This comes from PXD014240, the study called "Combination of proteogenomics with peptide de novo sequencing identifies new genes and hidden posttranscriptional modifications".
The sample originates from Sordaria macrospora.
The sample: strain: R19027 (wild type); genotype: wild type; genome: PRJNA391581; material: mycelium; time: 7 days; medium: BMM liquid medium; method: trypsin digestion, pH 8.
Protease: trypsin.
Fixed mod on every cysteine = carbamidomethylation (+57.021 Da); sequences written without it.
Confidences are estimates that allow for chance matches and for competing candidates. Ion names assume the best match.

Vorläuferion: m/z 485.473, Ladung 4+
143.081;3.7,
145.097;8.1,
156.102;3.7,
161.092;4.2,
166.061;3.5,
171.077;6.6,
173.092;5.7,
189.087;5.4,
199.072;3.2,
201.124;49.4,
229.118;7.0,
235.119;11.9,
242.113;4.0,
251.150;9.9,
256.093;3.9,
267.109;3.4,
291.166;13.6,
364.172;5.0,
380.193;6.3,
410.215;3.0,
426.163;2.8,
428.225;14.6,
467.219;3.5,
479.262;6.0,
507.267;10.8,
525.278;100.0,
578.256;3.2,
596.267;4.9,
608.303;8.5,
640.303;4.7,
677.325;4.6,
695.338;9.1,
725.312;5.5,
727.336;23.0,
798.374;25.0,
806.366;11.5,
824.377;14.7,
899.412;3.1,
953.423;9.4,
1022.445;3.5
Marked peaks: 145.10 internal-TA-CO, 161.09 internal-ST-CO, 171.08 internal-ST-H2O, 173.09 internal-TA, 189.09 internal-ST, 201.12 a2, 229.12 b2, 235.12 internal-PH, 251.15 internal-LH, 267.11 internal-HE, 291.17 y3, 364.17 y7++, 380.19 internal-LHE, 410.22 y4-H2O, 428.23 y4, 479.26 b4, 507.27 y5-H2O, 525.28 y5, 608.30 b5, 640.30 y6, 677.33 b6-H2O, 695.34 b6, 727.34 y7, 798.37 y8, 806.37 b7-H2O, 824.38 b7, 953.42 b8, 1022.45 b9-H2O
Proposed peptide: DILHESEESTASDPHSGK
Confidence: 0.99
Lower-ranked matches: none
Molecular formula: C79H123N23O34
Bonds covered: 12 of 17
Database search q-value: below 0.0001
Protein: SH3 domain-containing protein (SMACR_07376, A0A8S8ZRZ9)
Position in protein: 954-971
Protein's organism: Sordaria macrospora
Residues the ladder does not order: D1-I2, L3-H4, S9-T10, S16-K18